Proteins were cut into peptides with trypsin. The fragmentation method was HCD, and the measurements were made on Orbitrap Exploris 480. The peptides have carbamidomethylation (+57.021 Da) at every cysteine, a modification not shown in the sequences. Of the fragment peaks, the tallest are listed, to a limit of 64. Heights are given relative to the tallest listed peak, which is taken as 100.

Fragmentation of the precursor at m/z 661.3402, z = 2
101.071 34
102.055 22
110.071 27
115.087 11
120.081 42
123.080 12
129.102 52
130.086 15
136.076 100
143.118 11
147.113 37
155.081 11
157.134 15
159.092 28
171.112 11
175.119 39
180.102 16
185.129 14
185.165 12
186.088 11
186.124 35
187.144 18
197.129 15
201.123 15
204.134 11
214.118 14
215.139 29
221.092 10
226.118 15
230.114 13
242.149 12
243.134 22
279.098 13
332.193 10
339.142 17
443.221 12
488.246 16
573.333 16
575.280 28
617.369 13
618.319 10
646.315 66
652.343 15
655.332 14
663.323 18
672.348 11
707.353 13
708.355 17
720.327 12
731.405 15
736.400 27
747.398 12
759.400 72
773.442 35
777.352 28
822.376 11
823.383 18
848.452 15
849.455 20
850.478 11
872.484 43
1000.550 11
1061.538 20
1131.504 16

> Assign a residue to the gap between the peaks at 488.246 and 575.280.
A difference of 87.034 is observed; it matches serine (S), residue mass 87.032.

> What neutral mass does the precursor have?
1320.666 Da, found by subtracting 1.00728 from the m/z and multiplying the difference by 2.

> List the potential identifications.
YGTQLLASSPER [0.99]

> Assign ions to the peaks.
y1 (175.119), y4 (488.246), y5 (575.280), y6 (646.315), y7 (759.400), y8 (872.484), y9 (1000.550), b2 (221.092), b7 (747.398), precursor-H2O²⁺ (652.343), Imm-Q (101.071), Imm-E (102.055), Imm-Y (136.076)

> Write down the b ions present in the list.
b2 and b7.

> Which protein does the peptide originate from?
Diacylglycerol kinase (C0Q92_08875, A0A8G1ZSR8, Streptomyces albidoflavus), residues 259 to 270 (not unique: other genes encoding it, 1).

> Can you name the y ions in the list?
y1, y4, y5, y6, y7, y8 and y9.

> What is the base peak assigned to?
Peak m/z 136.076 -> Imm-Y: the immonium ion of tyrosine.